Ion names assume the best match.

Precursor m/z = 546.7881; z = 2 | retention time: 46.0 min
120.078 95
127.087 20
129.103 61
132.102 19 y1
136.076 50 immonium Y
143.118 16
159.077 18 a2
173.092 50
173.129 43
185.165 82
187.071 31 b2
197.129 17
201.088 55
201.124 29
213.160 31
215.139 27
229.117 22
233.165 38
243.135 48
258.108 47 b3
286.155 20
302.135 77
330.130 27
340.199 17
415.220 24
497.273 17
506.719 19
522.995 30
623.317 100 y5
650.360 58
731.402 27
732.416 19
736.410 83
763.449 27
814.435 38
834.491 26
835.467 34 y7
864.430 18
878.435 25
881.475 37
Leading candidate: GEAVIYGDRL
P(correct): 95%
Mods: none
Formula: C48H77N13O16
Precursor mass error: +0.5 ppm
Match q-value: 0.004
From protein: Lysosomal cholesterol signaling protein (GPR155, Q7Z3F1)
Residues: 800-809
Protein's organism: Homo sapiens
Order not fixed by the main ion series: G1-E2, V4-I5, Y6-R9
Likely also present: AEELGGPVHAL [z=2] - b2 201.088, b3 330.130, y3 340.199, y7 650.360, y8 763.449

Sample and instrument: Biological source: Homo sapiens. Immunopeptidomics of patient-derived diffuse intrinsic pontine glioma (DIPG) cell lines to find HLA class I-presented peptide targets for immunotherapy. Four HLA-A*02:01-positive cell lines were lysed and HLA complexes captured sequentially, first with the anti-HLA-A2 antibody BB7.2, then with the pan class I antibody W6/32, giving one run per antibody per line. Experimental condition: strain: SU-DIPG35; material: cultured cells; health: diffuse intrinsic pontine glioma; medium: tumor stem medium; extract: HLA-A2 peptide pull-down (BB7.2); method: Q Exactive Plus, nanoLC-MS/MS DDA. A protease was not used on the sample before the peptides were measured.